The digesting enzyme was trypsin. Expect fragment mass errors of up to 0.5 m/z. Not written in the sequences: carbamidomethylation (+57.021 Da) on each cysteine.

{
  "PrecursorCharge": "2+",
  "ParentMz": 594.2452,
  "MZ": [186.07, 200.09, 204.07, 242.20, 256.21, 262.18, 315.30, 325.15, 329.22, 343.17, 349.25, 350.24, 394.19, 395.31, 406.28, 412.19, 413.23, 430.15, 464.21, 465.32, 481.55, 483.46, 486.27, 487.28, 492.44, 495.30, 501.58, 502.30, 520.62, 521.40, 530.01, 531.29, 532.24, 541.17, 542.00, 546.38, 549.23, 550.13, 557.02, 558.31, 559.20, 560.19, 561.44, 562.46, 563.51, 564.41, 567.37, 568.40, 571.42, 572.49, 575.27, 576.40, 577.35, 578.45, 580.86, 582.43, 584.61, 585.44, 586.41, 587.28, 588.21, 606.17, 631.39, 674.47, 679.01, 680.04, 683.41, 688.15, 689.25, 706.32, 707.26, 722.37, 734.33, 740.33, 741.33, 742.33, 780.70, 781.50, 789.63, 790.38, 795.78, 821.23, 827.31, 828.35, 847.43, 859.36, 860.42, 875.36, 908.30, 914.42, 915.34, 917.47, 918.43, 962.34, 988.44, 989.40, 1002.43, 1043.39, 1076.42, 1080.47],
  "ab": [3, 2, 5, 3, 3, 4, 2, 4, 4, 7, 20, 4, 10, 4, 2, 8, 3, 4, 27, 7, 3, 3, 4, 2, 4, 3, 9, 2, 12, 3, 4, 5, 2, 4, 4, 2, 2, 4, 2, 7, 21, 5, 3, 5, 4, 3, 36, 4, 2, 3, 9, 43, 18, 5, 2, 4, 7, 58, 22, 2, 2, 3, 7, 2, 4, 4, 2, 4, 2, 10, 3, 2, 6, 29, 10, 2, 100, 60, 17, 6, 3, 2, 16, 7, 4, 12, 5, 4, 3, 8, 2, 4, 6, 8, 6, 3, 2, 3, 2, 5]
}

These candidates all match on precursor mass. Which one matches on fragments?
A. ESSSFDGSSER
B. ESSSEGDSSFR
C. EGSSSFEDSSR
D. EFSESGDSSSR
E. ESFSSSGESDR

Result: C, EGSSSFEDSSR. The number of matched b and y ions is 3 for A, 4 for B, 8 for C, 4 for D and 5 for E.

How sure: secure
What each peak is:
262.18: y2
343.17: b4-H2O
349.25: y3
350.24: y3 iso1
430.15: b5-H2O
464.21: y4
465.32: y4 iso1
501.58: y9++
575.27: y5-H2O
585.44: p-H2O++
706.32: b7-H2O
707.26: b7-H2O iso1
722.37: y6-H2O
740.33: y6
741.33: y6 iso1
827.31: y7
828.35: y7 iso1
908.30: b9-H2O
914.42: y8
915.34: y8 iso1